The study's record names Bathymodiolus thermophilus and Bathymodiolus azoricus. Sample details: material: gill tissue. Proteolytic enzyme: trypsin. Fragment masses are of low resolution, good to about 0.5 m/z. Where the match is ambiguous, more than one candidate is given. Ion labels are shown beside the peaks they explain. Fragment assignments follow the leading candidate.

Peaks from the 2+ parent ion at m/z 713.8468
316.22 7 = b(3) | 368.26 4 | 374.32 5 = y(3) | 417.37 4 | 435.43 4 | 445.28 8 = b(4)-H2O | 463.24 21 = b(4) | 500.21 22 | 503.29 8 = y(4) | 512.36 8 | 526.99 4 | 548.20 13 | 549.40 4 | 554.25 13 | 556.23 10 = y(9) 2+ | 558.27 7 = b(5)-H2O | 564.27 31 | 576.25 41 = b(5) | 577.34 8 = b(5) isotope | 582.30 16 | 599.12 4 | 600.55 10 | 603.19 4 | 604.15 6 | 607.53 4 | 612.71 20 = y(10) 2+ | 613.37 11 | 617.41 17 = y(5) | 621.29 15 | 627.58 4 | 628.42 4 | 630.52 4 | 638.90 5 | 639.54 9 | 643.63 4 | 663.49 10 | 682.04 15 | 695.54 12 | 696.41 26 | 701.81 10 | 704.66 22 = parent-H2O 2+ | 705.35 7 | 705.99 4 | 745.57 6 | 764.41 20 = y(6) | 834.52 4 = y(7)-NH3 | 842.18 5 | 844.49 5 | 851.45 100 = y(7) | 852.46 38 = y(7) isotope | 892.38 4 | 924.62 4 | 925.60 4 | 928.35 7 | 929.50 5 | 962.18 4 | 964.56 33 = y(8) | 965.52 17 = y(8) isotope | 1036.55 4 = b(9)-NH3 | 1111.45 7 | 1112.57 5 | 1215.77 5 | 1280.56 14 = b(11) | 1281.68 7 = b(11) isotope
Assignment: SDLM(ox)ISFNENIK
Assignment confidence: confident
Runners-up: none in contention
Modifications: oxidation on M4
Chemical formula: C61H99N15O22S
Calculated mass: 1425.6810 Da
Precursor error: -1.4 ppm
Share of listed intensity explained: 54%
Bond coverage: 9 of 11
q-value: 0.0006
Order not shown by the fragments: S1-D2, N10-I11